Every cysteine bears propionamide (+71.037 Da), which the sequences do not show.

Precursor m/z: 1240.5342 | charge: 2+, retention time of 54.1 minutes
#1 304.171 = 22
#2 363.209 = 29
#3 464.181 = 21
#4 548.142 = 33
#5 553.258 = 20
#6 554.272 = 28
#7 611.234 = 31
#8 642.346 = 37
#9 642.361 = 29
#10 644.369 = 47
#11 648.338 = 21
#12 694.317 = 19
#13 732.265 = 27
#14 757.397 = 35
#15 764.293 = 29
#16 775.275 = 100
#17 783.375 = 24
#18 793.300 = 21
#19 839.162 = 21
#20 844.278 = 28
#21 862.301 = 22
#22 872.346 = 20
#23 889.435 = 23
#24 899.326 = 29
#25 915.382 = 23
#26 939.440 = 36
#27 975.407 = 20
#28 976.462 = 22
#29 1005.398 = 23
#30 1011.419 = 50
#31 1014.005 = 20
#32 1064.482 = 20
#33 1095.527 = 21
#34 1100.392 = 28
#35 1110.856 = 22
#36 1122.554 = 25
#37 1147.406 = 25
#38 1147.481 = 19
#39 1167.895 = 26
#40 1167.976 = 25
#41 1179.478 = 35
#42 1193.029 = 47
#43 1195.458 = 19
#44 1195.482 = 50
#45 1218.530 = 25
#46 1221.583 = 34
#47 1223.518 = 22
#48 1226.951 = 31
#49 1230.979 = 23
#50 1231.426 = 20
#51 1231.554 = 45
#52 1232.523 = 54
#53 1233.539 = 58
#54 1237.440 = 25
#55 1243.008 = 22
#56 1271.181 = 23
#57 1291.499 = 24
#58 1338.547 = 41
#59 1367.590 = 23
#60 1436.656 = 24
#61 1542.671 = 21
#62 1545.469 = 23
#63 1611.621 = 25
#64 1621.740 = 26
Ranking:
* SVAENDENGQAENFSMDPQLER	60%
Interpreted peaks: 642.361 [y5]; 757.397 [y6]; 1147.481 [y20 2+]; 1436.656 [y12]; 1621.740 [y14]

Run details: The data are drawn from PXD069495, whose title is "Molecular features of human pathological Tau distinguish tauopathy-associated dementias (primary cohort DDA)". Sample organism: Homo sapiens. The sample: material: cerebral cortex; clinical group: chronic traumatic encephalopathy; extract: sarkosyl-insoluble fraction. Cleavage enzyme: trypsin. Instrument = timsTOF Pro.